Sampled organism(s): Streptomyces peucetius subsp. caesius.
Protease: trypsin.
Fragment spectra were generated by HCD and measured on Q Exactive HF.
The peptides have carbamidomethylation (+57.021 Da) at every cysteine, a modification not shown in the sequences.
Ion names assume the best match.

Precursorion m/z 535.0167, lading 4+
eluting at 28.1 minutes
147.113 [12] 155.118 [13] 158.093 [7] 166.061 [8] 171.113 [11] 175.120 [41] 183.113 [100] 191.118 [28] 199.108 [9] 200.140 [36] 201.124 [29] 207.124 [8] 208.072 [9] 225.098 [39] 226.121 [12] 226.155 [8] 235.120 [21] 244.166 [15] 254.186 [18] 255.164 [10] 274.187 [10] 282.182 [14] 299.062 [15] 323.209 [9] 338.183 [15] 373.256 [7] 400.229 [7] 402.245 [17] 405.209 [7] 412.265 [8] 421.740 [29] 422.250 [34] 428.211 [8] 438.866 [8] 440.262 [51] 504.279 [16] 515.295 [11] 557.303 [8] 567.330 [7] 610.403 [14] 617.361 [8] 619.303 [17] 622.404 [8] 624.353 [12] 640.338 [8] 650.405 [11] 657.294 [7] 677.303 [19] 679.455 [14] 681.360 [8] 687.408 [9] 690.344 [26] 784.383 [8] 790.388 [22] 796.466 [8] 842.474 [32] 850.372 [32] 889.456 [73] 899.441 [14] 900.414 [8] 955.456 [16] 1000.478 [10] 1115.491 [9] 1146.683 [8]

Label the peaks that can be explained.
y1-NH3 158.093, y1 175.120, y2 274.187, y3 373.256, a4 412.265, b4-H2O 422.250, b4 440.262, y5 567.330, a6 622.404, y6 624.353, b6 650.405, y12^2+ 657.294, y7 784.383, y9 955.456, y10 1115.491

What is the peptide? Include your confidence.
RVPSPLSSPTCGNCGGHVVR
Confidence in the match: almost certain, 99%

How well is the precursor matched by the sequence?
Theoretical m/z 535.0152; mass error +2.8 ppm.

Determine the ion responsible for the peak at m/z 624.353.
Ion y6 is the peak at m/z 624.353: the last 6 residues (GGHVVR), charge 1+.

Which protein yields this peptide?
C2H2-type domain-containing protein (OGH68_14580, A0ABY6I6W7), residues 51 to 70.